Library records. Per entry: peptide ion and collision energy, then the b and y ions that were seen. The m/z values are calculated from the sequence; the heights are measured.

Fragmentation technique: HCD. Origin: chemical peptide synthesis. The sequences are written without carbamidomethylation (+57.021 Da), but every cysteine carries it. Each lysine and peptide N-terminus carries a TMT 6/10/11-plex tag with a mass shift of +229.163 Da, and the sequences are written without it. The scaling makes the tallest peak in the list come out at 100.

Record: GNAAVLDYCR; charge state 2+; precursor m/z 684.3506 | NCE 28
175.12:16 (y1)|287.19:5 (b1)|335.15:3 (y2)|401.23:6 (b2)|472.27:9 (b3)|498.21:100 (y3)|543.31:17 (b4)|613.24:4 (y4)|
642.38:21 (b5)|726.32:4 (y5)|755.46:11 (b6)|825.39:5 (y6)|870.49:96 (b7)|896.43:6 (y7)|1033.55:8 (b8)|1081.51:4 (y9)|
1193.58:6 (b9)

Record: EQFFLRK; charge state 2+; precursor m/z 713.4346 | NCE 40
359.21:75 (b1)|376.28:100 (y1)|396.77:4 (y4^2)|470.30:6 (y5^2)|487.27:73 (b2)|525.80:11 (b6^2)|532.38:9 (y2)|534.33:35 (y6^2)|
634.34:70 (b3)|645.46:9 (y3)|781.41:74 (b4)|792.53:12 (y4)|894.49:45 (b5)|939.60:18 (y5)|1067.66:38 (y6)

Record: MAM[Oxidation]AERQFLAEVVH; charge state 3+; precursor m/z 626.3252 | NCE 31
156.08:100 (y1)|255.15:17 (y2)|354.21:3 (y3)|361.21:1 (b1)|432.25:1 (b2)|468.24:2 (b6^2)|549.81:1 (y9^2)|554.29:1 (y5)|
605.80:3 (b8^2)|662.34:7 (b9^2)|697.86:10 (b10^2)|762.38:65 (b11^2)|811.92:56 (b12^2)|861.45:33 (b13^2)

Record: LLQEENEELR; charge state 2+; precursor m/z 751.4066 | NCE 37
175.12:84 (y1)|288.20:92 (y2)|343.25:100 (b1)|417.25:24 (y3)|456.34:55 (b2)|546.29:8 (y4)|584.40:41 (b3)|660.33:36 (y5)|
713.44:39 (b4)|789.37:23 (y6)|842.48:40 (b5)|918.42:22 (y7)|956.53:29 (b6)|1046.47:27 (y8)|1085.57:33 (b7)|1159.56:55 (y9)|
1214.61:29 (b8)

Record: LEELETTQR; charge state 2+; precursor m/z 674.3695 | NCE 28
175.12:92 (y1)|303.18:14 (y2)|343.25:66 (b1)|404.23:9 (y3)|472.30:45 (b2)|505.27:100 (y4)|601.34:51 (b3)|634.32:16 (y5)|
714.42:34 (b4)|747.40:29 (y6)|843.47:73 (b5)|876.44:27 (y7)|944.51:25 (b6)|1005.48:29 (y8)|1045.56:14 (b7)|1173.62:21 (b8)

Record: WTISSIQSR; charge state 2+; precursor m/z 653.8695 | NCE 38
175.12:100 (y1)|262.15:13 (y2)|390.21:10 (y3)|416.25:56 (b1)|503.29:10 (y4)|517.30:42 (b2)|590.33:13 (y5)|630.38:29 (b3)|
677.36:29 (y6)|717.41:28 (b4)|790.44:23 (y7)|804.45:51 (b5)|891.49:59 (y8)|917.53:19 (b6)|1045.59:10 (b7)|1132.62:11 (b8)

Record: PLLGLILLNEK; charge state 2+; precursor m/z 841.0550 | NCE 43
327.22:7 (b1)|376.28:50 (y1)|440.31:100 (b2)|505.32:30 (y2)|553.39:56 (b3)|610.41:85 (b4)|619.36:25 (y3)|723.50:91 (b5)|
732.45:23 (y4)|836.58:49 (b6)|845.53:20 (y5)|949.66:25 (b7)|958.61:5 (y6)|1128.72:8 (y8)

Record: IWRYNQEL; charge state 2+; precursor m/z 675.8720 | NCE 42
132.10:26 (y1)|343.25:100 (b1)|389.20:4 (y3)|481.77:18 (b5^2)|529.33:49 (b2)|545.80:16 (b6^2)|610.32:15 (b7^2)|822.41:7 (y6)|
848.50:10 (b4)|962.54:11 (b5)|1008.49:34 (y7)

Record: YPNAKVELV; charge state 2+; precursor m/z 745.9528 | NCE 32
231.17:4 (y2)|393.23:100 (b1)|490.29:2 (b2)|516.82:19 (b5^2)|549.84:12 (y8^2)|566.35:24 (b6^2)|604.33:4 (b3)|630.87:93 (b7^2)|
675.37:4 (b4)|687.41:51 (b8^2)|816.54:6 (y5)|887.58:5 (y6)|1001.62:4 (y7)|1098.67:77 (y8)